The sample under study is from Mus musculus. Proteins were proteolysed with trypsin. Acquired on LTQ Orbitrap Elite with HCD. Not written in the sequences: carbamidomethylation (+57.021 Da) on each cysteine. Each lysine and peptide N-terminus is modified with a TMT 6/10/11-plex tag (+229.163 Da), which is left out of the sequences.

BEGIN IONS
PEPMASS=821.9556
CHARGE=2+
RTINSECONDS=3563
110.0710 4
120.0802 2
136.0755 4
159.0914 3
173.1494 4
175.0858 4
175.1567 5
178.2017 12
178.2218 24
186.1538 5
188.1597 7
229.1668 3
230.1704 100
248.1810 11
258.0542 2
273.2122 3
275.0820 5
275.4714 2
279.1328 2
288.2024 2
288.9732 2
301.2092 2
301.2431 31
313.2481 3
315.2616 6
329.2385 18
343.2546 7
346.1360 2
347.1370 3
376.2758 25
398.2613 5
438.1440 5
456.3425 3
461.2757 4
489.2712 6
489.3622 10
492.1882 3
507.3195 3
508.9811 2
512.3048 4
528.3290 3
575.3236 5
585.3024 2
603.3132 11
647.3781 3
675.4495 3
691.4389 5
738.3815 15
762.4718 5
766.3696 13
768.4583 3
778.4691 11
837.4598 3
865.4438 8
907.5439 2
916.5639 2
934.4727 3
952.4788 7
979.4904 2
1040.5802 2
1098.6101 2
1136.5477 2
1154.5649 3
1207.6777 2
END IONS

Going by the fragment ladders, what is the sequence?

Neutral precursor mass: 1641.897 Da, from m/z 821.9556 at charge 2+.

y series from the C-terminal end, starting value H2O + H+ (19.018):
y1 376.2758: +357.2580 = K(+229.16)
y2 489.3622: +113.0864 = L/I
y? 691.4389: +202.0767 = a mass that would fit A + M, or D + S, or T + T
y? 778.4691: +87.0302 = S
What remains between the final y ion and the whole peptide (MH+)? 864.43 = a gap of unknown composition

b ladder as read from the N-terminus, with a proton (1.007) as the base:
b1 329.2385: +328.2312 = V with the terminal +229.16
b2 489.2712: +160.0327 = C(+57.02)
b3 603.3132: +114.0420 = N
b4 766.3696: +163.0564 = Y
b5 865.4438: +99.0742 = V
b6 952.4788: +87.0350 = S
b? 1154.5649: +202.0861 = a mass that would fit A + M, or T + T
Step from the last b ion to MH+ less water: 470.33 = a mass that would fit K(+229.16) + L/I

The steps fix VCNYVS<202.0861>LK, where a mass stands for residues that they leave open. L is written for L/I.

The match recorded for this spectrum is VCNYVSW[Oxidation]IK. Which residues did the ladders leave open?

- W[Oxidation]: calculated 202.074, observed 202.0861
Total: 1641.895 Da calculated, 1641.897 Da from the precursor.

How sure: 90%
Fragment matches: 230.1704 whole tag | 301.2431 a1 | 376.2758 y1 | 329.2385 b1 | 738.3815 a4 | 766.3696 b4 | 603.3132 b3 | 778.4691 y4 | 489.3622 y2 | 865.4438 b5 | 952.4788 b6 | 489.2712 b2 | 438.1440 int. CNY | 691.4389 y3 | 575.3236 a3 | 461.2757 a2 | 136.0755 imm. Y | 934.4727 b6-H2O | 159.0914 imm. W | 1154.5649 b7 | 1136.5477 b7-H2O | 585.3024 b3-H2O